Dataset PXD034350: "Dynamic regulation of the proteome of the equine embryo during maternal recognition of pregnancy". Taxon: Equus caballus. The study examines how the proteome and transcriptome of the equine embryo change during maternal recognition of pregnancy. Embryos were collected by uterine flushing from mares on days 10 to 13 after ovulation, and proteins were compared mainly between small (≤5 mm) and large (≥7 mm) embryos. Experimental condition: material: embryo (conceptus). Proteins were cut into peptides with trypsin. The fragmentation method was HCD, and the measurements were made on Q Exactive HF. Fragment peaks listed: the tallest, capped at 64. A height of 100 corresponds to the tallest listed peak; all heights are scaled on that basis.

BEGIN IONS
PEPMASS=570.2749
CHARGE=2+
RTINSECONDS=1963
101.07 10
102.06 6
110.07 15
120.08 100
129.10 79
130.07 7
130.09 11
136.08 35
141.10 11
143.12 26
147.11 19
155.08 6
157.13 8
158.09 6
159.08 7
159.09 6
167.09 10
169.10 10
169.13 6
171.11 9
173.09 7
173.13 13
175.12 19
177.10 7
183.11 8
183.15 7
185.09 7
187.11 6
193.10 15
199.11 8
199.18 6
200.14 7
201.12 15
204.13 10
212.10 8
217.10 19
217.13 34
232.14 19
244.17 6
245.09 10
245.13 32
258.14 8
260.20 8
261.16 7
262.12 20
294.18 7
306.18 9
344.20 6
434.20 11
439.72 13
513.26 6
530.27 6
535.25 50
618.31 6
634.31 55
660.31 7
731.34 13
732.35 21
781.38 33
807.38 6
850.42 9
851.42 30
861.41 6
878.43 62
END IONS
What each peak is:
m/z 175.12: y1
m/z 434.20: y3
m/z 535.25: y4
m/z 634.31: y5
m/z 781.38: y6
m/z 878.43: y7
m/z 439.72: y7++
m/z 262.12: b2
m/z 158.09: y1-NH3
m/z 861.41: y7-NH3
m/z 245.09: b2-NH3
m/z 120.08: Imm-F
First choice: FNPFVTSD[Carbamidomethyl]R - 70%